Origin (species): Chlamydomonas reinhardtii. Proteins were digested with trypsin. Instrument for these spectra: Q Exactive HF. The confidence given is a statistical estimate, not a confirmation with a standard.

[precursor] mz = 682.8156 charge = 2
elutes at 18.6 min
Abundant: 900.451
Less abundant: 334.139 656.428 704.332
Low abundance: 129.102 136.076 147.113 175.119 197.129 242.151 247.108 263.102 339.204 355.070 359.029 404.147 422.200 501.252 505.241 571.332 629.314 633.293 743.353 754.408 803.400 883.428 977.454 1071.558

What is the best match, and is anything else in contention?
FDAMPVAQSENR (confidence 0.99)

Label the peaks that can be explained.
175.12 y1
197.13 internal PV
263.10 b2
334.14 b3
505.24 y4
633.29 y5
704.33 y6
803.40 y7
883.43 y8-NH3
900.45 y8

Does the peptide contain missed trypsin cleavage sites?
None were missed.